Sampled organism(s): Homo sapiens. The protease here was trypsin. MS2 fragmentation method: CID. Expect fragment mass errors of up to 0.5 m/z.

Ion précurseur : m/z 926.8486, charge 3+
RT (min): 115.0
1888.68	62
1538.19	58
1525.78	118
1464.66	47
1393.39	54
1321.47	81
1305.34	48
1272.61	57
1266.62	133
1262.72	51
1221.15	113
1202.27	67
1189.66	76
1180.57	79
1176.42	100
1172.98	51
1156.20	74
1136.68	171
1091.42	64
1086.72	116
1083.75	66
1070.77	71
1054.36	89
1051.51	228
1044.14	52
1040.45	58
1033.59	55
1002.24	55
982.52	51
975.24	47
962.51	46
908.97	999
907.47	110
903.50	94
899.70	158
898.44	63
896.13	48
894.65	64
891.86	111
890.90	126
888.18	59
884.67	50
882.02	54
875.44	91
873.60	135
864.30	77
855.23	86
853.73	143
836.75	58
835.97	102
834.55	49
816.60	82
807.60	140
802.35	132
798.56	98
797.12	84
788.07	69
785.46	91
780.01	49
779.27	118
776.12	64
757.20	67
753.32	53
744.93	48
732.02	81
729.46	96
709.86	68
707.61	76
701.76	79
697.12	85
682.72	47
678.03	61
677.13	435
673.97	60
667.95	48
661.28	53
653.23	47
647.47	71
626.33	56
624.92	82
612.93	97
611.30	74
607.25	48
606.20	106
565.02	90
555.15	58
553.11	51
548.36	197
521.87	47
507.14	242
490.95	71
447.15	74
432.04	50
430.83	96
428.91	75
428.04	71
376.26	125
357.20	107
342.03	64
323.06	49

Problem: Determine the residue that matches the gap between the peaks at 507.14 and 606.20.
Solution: Difference 99.06, in line with valine (V) (residue mass 99.07).

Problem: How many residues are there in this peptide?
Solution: It contains 20 residues.

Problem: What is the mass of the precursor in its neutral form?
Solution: 2777.524 Da, where the mass equals 3 times (m/z − 1.00728).

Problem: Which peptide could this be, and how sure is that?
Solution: [TMT6plex]-VQLNIQDLLQMQYEGVAVMK[TMT6plex] - confident, 99%

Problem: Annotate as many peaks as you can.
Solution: 376.26 y1+; 507.14 y2+; 606.20 y3+; 607.25 y3+ iso1; 677.13 y4+; 678.03 y4+ iso1; 779.27 b5-H2O+; 907.47 b6-H2O+; 908.97 b13++; 962.51 y7+; 1040.45 b7+; 1051.51 b16++; 1136.68 b18++; 1266.62 b9+; 1525.78 b11+

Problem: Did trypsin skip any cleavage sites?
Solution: No, none.

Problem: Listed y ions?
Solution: y1, y2, y3, y4 and y7.

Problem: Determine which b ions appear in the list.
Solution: b7, b9, b11, b13, b16 and b18.